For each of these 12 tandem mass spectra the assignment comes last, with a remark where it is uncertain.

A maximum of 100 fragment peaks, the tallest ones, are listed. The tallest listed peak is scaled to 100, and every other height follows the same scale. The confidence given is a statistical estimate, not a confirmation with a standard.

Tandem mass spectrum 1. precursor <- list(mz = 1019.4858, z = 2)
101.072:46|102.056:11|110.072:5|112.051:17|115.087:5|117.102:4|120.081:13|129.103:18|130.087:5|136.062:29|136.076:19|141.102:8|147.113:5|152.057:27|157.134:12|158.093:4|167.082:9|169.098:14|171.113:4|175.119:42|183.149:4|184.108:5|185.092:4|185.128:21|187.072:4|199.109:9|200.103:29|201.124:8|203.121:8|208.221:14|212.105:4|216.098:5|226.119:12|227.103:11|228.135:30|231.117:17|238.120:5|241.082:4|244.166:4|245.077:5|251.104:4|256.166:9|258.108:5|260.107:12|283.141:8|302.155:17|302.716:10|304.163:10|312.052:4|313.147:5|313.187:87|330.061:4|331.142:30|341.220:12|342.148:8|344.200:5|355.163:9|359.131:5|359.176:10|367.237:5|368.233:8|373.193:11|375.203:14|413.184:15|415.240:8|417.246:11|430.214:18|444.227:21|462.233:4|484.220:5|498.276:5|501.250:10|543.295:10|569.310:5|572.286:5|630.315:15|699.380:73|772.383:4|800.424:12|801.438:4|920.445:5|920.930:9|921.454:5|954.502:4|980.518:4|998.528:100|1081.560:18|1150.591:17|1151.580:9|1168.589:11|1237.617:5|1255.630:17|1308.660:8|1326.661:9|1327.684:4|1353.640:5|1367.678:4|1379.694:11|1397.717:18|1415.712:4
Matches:
1) IAQMVAASST[Phospho]PTTPNALER 90%
2) IAQMVAASS[Phospho]TPTTPNALER 5%
Ions assigned (top candidate):
101.072  imm Q
102.056  imm E
157.134  a2
158.093  y1-NH3
175.119  y1
185.128  b2
283.141  int. PNA
302.155  int. MVA
304.163  y2
313.147  int. TPN
313.187  b3
331.142  int. AQM
359.176  int. QMV
373.193  int. MVAA
417.246  y3
430.214  int. AQMV
444.227  b4
543.295  b5
699.380  y6
800.424  y7
801.438  y7 iso1
980.518  y9-H2O
998.528  y9
1081.560  y10-H3PO4
1168.589  y11-H3PO4
1255.630  y12-H3PO4
1326.661  y13-H3PO4
1327.684  y13-H3PO4 iso1
1397.717  y14-H3PO4

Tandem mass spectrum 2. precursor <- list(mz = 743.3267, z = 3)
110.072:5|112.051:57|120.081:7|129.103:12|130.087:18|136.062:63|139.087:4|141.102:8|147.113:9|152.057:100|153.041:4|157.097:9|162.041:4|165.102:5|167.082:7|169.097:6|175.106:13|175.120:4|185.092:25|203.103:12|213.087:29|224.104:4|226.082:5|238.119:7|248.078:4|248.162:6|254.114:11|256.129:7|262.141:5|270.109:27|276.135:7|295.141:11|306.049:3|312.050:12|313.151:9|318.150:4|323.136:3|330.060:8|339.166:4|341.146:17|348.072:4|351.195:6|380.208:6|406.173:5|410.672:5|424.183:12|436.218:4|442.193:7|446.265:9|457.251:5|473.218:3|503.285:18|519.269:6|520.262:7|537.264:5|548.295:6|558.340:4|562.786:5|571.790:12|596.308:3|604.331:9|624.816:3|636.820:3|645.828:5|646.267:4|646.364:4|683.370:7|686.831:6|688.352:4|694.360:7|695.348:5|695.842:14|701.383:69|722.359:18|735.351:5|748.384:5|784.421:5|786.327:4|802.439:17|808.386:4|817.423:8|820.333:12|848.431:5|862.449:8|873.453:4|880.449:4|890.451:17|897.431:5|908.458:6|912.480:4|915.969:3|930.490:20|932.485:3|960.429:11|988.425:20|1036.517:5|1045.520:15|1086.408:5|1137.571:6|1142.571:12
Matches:
1) TTAS[Phospho]PRGS[Phospho]PAPDGATPTGPTTK 90%
Ions assigned:
129.103  y1-H2O
130.087  y1-NH3
147.113  y1
175.106  y3(2+)
185.092  b2-H2O
203.103  b2
248.162  y2
256.129  b3-H2O
270.109  int. PDG
341.146  int. APDG
351.195  y7(2+)
410.672  b8-H3PO4(2+)
442.193  int. PDGAT
446.265  y4
503.285  y5
562.786  y12-H2O(2+)
571.790  y12(2+)
596.308  b6-H3PO4
604.331  y6
646.267  int. PRGS[Phospho]PA
683.370  y7-H2O
701.383  y7
784.421  y8-H2O
802.439  y8
820.333  b8-H3PO4
912.480  y10-H2O
930.490  y10
988.425  b10-H3PO4
1045.520  y11
1086.408  b10
1142.571  y12

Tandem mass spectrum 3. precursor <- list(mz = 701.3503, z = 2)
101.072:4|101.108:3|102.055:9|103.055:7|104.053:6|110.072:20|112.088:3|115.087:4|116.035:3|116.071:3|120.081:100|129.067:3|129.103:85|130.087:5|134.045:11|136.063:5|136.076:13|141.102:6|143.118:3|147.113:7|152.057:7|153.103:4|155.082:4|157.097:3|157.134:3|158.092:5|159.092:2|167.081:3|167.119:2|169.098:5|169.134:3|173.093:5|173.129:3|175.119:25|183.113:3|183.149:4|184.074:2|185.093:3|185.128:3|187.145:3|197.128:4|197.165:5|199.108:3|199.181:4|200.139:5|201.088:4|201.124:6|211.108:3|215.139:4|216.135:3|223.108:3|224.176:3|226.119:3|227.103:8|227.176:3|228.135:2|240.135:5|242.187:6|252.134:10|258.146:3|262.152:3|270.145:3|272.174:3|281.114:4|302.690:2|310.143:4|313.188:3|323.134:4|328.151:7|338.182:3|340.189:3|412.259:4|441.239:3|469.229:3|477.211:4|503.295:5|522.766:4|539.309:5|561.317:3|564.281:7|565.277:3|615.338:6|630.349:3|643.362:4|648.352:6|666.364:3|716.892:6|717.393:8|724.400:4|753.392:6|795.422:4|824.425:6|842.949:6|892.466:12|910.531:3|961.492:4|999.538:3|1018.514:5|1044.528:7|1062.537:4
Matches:
1) KLTS[Phospho]PFSWLSR 95%
Ions assigned:
101.108  a1
112.088  imm R-NH3
120.081  imm F
158.092  y1-NH3
159.092  imm W
175.119  y1
224.176  b2-H2O
242.187  b2
262.152  y2
412.259  b4-H3PO4
561.317  y4
648.352  y5
795.422  y6
892.466  y7
961.492  y8-H3PO4
1062.537  y9-H3PO4

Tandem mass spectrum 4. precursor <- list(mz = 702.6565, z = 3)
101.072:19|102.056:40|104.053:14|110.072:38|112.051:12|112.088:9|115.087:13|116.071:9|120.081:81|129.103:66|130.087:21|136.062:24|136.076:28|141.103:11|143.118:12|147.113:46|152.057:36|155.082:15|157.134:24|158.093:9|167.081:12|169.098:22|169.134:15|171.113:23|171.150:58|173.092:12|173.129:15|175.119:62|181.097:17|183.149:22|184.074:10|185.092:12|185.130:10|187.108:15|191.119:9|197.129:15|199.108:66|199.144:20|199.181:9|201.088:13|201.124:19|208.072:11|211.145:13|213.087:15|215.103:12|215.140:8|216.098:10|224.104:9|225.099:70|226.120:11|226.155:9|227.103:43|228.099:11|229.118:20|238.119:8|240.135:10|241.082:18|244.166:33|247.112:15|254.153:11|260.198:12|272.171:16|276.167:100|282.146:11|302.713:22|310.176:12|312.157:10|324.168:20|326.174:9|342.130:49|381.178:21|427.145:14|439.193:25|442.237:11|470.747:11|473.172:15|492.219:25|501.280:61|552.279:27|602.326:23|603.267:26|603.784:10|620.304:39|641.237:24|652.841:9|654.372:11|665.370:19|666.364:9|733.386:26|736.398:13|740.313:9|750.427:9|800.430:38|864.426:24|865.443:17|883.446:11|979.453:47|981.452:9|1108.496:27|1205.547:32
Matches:
1) SHVDLLAEDSGT[Phospho]PTTPTGAR isolated at M+1 95%
2) SHVDLLAEDS[Phospho]GTPTTPTGAR isolated at M+1 5%
Ions assigned (top candidate):
102.056  imm E
110.072  imm H
112.088  imm R-NH3
158.093  y1-NH3
175.119  y1
225.099  b2
324.168  b3
439.193  b4
442.237  y9-H3PO4(2+)
470.747  y10-H3PO4(2+)
501.280  y5
552.279  b5
602.326  y6
665.370  b6
666.364  b6 iso1
736.398  b7
800.430  y8
865.443  b8
981.452  y9

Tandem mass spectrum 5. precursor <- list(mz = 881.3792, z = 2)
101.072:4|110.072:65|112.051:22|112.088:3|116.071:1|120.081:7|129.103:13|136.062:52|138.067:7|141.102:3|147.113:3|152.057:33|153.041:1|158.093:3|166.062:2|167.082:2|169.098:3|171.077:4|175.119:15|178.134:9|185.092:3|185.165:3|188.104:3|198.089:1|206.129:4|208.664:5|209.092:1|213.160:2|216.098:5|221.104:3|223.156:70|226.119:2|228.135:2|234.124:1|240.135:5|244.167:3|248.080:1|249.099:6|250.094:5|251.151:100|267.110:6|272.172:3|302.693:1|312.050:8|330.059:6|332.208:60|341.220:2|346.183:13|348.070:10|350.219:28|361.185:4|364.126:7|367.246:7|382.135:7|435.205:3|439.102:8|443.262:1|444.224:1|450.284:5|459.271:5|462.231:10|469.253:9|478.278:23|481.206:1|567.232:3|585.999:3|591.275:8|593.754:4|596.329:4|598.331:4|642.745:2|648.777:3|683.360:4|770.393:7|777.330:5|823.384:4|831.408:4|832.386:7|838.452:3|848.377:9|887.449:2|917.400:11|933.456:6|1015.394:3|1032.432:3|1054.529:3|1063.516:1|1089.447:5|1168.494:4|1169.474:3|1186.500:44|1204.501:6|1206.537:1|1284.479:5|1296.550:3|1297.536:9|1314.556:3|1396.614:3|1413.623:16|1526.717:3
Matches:
1) HLVQPGDS[Phospho]AGEETGER 99%
Ions assigned:
101.072  imm Q
110.072  imm H
112.088  imm R-NH3
158.093  y1-NH3
175.119  y1
185.165  int. LV-CO
213.160  int. LV
223.156  a2
226.119  int. QP
228.135  int. VQ
251.151  b2
332.208  b3-H2O
341.220  int. LVQ
350.219  b3
361.185  y3
444.224  y4-H2O
450.284  a4
462.231  y4
478.278  b4
591.275  y5
593.754  y12-H3PO4(2+)
642.745  y12(2+)
832.386  p-H3PO4(2+)
848.377  y8
917.400  y9-H3PO4
1032.432  y10-H3PO4
1089.447  y11-H3PO4
1186.500  y12-H3PO4
1284.479  y12
1314.556  y13-H3PO4
1413.623  y14-H3PO4
1526.717  y15-H3PO4

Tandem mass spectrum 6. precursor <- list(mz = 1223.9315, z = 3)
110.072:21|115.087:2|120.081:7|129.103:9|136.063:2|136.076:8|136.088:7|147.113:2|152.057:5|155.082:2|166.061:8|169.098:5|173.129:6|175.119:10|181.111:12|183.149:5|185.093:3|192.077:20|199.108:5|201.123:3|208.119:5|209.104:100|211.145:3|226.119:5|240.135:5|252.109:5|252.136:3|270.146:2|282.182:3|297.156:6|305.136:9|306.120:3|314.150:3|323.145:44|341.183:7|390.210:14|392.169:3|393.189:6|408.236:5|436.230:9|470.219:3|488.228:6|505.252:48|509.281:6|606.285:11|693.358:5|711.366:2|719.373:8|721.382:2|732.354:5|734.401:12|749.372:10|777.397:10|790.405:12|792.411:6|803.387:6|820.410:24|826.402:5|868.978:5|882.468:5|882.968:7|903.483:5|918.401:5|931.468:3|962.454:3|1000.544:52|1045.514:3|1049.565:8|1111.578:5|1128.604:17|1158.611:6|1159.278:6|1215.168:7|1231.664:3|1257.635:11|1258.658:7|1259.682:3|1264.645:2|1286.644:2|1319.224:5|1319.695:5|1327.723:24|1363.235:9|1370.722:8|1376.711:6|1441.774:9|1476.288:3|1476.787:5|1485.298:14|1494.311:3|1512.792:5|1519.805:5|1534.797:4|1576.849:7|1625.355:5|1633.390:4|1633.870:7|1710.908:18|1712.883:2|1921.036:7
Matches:
1) AHNLS[Phospho]PFAPQPSRVS[Phospho]PLPTAALEQPIALSETGGR 90%
2) AHNLS[Phospho]PFAPQPS[Phospho]RVSPLPTAALEQPIALSETGGR 5%
Ions assigned (top candidate):
110.072  imm H
120.081  imm F
169.098  int. AP
173.129  int. LS-CO
175.119  y1
181.111  a2
183.149  int. PL-CO
185.093  int. PS
199.108  int. PT
201.123  int. LS
209.104  b2
211.145  int. PL
226.119  int. PQ
252.109  int. HN
252.136  int. PTA-H2O
270.146  int. PTA
282.182  int. PIA
297.156  int. APQ
305.136  b3-H2O
306.120  b3-NH3
323.145  b3
341.183  int. PTAA
390.210  y4
408.236  a4
436.230  b4
505.252  b5-H3PO4
606.285  y6
693.358  b13-H3PO4(2+)
719.373  y7
721.382  y14(2+)
749.372  b7-H3PO4
790.405  y8
820.410  b8-H3PO4
826.402  b15-H3PO4(2+)
903.483  y9
918.401  b8
931.468  b17-H3PO4(2+)
1000.544  y10
1045.514  b10-H3PO4
1111.578  y11-NH3
1128.604  y11
1215.168  y24-H3PO4(2+)
1257.635  y12
1258.658  y12 iso1
1259.682  y12 iso2
1286.644  b24-H3PO4(2+)
1327.723  y26-H3PO4(2+)
1363.235  y27-H3PO4(2+)
1370.722  y13
1376.711  y26(2+)
1441.774  y14
1485.298  y29-H3PO4(2+)
1512.792  y15
1625.355  y31-H3PO4(2+)
1710.908  y17
1921.036  y19

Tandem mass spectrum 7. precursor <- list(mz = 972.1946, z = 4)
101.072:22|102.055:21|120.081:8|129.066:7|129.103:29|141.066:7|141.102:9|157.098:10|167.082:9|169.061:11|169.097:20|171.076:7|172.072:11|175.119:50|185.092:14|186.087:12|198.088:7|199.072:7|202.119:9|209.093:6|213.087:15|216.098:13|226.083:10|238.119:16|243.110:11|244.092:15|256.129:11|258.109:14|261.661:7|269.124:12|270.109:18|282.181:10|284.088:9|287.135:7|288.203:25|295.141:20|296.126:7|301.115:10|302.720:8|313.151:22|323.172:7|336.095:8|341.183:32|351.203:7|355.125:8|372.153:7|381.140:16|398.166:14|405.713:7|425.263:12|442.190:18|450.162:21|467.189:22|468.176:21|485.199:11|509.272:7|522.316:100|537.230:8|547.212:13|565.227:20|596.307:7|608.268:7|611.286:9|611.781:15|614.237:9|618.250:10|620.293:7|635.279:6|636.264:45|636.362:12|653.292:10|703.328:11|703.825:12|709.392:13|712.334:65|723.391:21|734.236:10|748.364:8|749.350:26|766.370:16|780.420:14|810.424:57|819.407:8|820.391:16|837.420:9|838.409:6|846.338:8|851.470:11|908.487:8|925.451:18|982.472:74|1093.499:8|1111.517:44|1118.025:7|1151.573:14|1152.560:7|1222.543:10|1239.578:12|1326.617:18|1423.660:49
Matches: none found

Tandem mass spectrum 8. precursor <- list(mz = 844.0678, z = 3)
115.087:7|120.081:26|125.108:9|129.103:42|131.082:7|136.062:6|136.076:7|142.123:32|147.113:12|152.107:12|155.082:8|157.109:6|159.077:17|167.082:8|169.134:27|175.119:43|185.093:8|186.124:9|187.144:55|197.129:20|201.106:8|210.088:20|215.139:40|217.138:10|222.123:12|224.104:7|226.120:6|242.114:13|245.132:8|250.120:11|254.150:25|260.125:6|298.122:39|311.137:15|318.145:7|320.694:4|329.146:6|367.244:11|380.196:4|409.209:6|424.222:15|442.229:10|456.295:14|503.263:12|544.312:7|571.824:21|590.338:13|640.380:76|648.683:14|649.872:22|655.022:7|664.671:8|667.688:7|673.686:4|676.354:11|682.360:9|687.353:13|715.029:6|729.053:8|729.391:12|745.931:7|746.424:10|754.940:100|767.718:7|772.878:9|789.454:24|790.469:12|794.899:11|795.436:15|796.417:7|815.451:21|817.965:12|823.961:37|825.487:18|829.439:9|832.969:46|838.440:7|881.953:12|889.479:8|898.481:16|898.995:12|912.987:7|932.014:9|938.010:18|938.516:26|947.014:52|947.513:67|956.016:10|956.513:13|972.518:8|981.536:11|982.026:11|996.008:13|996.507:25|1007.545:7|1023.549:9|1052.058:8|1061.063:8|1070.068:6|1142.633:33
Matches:
1) LTGTS[Phospho]PMSS[Phospho]PIRPGYGKPSPLAR 90%
2) LTGT[Phospho]SPMSS[Phospho]PIRPGYGKPSPLAR 5%
Ions assigned (top candidate):
131.082  int. TG-CO
136.076  imm Y
155.082  int. PG
157.109  y1-H2O
159.077  int. TG
167.082  int. PS-H2O
175.119  y1
185.093  int. PS
186.124  int. GK
187.144  a2
197.129  b2-H2O
215.139  b2
242.114  int. TGT-H2O
254.150  b3-H2O
260.125  int. TGT
318.145  int. PGY
320.694  y6(2+)
367.244  int. PIR
442.229  b5-H3PO4
456.295  y4
503.263  int. PGYGK
571.824  y11(2+)
640.380  y6
649.872  y12(2+)
745.931  y14-H2O(2+)
746.424  y14-NH3(2+)
754.940  y14(2+)
789.454  y15-H3PO4(2+)
829.439  y15-H2O(2+)
832.969  y16-H3PO4(2+)
838.440  y15(2+)
881.953  y16(2+)
898.481  y17-H3PO4(2+)
898.995  y17-H3PO4(2+) iso1
947.014  y18-H3PO4(2+)
947.513  y18-H3PO4(2+) iso1
996.008  y18(2+)
996.507  y18(2+) iso1
1142.633  y11

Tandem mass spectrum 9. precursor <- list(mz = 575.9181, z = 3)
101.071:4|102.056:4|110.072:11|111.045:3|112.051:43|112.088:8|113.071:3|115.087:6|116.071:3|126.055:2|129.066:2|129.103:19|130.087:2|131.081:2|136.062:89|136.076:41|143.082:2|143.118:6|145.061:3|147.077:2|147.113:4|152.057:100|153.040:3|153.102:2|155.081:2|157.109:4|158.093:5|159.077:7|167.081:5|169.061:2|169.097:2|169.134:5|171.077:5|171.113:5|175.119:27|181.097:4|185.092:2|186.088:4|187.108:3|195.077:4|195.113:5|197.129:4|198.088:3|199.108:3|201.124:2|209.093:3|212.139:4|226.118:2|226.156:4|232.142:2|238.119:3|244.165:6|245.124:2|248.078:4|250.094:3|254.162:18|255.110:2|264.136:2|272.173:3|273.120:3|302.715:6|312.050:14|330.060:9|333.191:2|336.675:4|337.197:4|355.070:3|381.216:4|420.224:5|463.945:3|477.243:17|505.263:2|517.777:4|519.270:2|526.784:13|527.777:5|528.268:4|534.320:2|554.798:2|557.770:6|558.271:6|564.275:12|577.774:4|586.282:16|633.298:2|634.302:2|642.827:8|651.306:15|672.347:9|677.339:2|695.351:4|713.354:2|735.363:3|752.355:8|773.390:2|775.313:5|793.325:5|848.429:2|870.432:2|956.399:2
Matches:
1) RPT[Phospho]TTSSYTSSGSASR 25%
2) RPTTTS[Phospho]SYTSSGSASR 20%
3) RPTTTSS[Phospho]YTSSGSASR 15%
4) RPTTT[Phospho]SSYTSSGSASR 15%
5) something else 25%
Ions assigned (top candidate):
112.088  imm R-NH3
136.076  imm Y
157.109  y1-H2O
158.093  y1-NH3
175.119  y1
245.124  y2-NH3
254.162  b2
333.191  y3
337.197  b3-H3PO4
420.224  y4
477.243  y5
564.275  y6
633.298  y7-H2O
651.306  y7
713.354  b7-H3PO4
752.355  y8
793.325  b7-H2O

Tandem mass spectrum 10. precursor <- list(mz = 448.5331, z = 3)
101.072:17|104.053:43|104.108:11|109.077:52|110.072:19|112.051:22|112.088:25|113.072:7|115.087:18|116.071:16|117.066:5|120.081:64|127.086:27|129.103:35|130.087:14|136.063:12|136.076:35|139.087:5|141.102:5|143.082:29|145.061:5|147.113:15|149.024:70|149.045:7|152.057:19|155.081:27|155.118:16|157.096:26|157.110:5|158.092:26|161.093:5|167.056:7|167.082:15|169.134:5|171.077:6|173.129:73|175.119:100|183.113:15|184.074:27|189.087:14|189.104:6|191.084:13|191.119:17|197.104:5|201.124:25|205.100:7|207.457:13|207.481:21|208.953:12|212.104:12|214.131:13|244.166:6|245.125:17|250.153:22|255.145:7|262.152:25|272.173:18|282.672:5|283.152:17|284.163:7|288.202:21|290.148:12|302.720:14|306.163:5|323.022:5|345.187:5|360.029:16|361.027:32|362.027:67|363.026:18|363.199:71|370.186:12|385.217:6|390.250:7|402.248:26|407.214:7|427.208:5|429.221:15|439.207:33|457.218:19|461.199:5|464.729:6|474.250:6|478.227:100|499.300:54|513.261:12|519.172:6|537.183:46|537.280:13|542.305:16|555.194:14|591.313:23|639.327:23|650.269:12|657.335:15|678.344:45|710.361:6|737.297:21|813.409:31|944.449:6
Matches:
1) LSTMMS[Phospho]NPNLR 98%
Ions assigned:
104.053  imm M
112.088  imm R-NH3
157.110  y1-H2O
158.092  y1-NH3
173.129  a2
175.119  y1
183.113  b2-H2O
201.124  b2
250.153  y4(2+)
284.163  b3-H2O
288.202  y2
385.217  y3-NH3
402.248  y3
499.300  y4
813.409  y7-H3PO4
944.449  y8-H3PO4

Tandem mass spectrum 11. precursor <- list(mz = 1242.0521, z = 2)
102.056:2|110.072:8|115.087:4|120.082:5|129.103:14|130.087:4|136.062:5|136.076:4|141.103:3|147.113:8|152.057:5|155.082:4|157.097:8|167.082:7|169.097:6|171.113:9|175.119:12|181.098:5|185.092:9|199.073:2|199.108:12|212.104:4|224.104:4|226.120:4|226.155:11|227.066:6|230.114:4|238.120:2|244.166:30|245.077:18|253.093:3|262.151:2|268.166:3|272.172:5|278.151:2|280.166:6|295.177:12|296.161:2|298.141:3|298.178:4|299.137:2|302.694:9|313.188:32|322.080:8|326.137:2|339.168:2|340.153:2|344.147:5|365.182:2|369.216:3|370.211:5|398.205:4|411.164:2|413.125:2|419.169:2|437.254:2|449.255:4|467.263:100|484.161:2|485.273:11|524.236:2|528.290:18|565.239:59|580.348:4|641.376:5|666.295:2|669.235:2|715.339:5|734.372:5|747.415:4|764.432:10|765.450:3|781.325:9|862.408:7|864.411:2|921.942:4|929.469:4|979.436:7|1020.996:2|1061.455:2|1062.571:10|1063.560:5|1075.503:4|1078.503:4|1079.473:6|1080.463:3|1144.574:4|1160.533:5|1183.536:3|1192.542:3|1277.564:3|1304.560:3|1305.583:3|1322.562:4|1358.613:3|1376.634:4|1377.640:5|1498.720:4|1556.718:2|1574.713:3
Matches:
1) EDVPTPSLAC[Carbamidomethyl]HDPSNPSIPGS[Phospho]PK isolated at M+1 99%
Ions assigned:
102.056  a1
110.072  imm H
129.103  y1-H2O
130.087  y1-NH3
147.113  y1
155.082  int. PG
157.097  int. PS-CO
167.082  int. PS-H2O
171.113  int. PT-CO
181.098  int. PT-H2O
185.092  int. PS
199.108  int. PT
212.104  int. NP
226.155  y2-H2O
227.066  b2-H2O
244.166  y2
245.077  b2
253.093  int. HD
268.166  int. IPG
278.151  int. PTP-H2O
280.166  int. VPT-H2O
296.161  int. PTP
298.178  int. VPT
299.137  int. PSN
313.188  y3-H3PO4
322.080  int. PGS[Phospho]
326.137  b3-H2O
344.147  b3
369.216  int. PSLA
370.211  y4-H3PO4
411.164  y3
413.125  int. C[Carbamidomethyl]HD
467.263  y5-H3PO4
484.161  int. AC[Carbamidomethyl]HD
524.236  b5-H2O
565.239  y5
580.348  y6-H3PO4
666.295  int. PSLAC[Carbamidomethyl]H
764.432  y8-H3PO4
862.408  y8
921.942  y18-H3PO4(2+)
1020.996  y20-H3PO4(2+)
1160.533  y11
1304.560  b12-H2O
1305.583  b12-H2O iso1
1322.562  b12

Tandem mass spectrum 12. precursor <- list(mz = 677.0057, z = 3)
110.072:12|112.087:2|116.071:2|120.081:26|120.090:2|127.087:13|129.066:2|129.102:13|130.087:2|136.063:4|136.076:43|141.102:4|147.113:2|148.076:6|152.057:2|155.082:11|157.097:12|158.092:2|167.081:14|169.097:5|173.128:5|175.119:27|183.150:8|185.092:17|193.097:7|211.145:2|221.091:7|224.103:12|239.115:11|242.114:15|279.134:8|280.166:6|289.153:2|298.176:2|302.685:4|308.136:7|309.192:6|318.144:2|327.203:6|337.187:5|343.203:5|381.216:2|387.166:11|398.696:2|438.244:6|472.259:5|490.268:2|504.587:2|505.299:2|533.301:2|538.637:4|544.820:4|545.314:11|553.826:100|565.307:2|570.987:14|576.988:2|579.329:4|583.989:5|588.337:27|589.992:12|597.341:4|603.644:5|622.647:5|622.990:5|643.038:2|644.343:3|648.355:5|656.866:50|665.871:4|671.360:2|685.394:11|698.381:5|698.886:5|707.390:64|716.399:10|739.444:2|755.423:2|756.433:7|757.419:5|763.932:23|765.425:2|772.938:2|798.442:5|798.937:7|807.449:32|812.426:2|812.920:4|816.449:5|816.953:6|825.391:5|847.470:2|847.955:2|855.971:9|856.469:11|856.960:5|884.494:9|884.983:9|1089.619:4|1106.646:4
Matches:
1) YGPSIT[Phospho]HSPPRAPGVTGVR 60%
2) YGPSITHS[Phospho]PPRAPGVTGVR 30%
3) YGPS[Phospho]ITHSPPRAPGVTGVR 5%
Ions assigned (top candidate):
110.072  imm H
112.087  imm R-NH3
127.087  int. GP-CO
129.102  int. GV-CO
136.076  imm Y
141.102  int. AP-CO
155.082  int. GP
157.097  int. GV
158.092  y1-NH3
167.081  int. PS-H2O
169.097  int. AP
175.119  y1
185.092  int. PS
193.097  a2
221.091  b2
224.103  int. GPS-H2O
242.114  int. GPS
280.166  int. PSI-H2O
298.176  int. PSI
318.144  b3
343.203  y7(2+)
387.166  b4-H2O
438.244  int. SPPR
505.299  y10(2+)
544.820  y11-H2O(2+)
545.314  y11-NH3(2+)
553.826  y11(2+)
588.337  y6
597.341  y12(2+)
603.644  y17(3+)
622.647  y18(3+)
622.990  y18(3+) iso1
644.343  p-H3PO4(3+)
656.866  y13-H2O(2+)
665.871  y13(2+)
685.394  y7
707.390  y14-H3PO4(2+)
756.433  y8
763.932  y15-H3PO4(2+)
807.449  y16-H3PO4(2+)
812.920  y15(2+)
825.391  b8-H3PO4
855.971  y17-H3PO4(2+)
856.469  y17-H3PO4(2+) iso1
856.960  y17-H3PO4(2+) iso2
884.494  y18-H3PO4(2+)
884.983  y18-H3PO4(2+) iso1
1089.619  y11-NH3
1106.646  y11

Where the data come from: The sample material stems from Neurospora crassa. Instrument for these spectra: Q Exactive.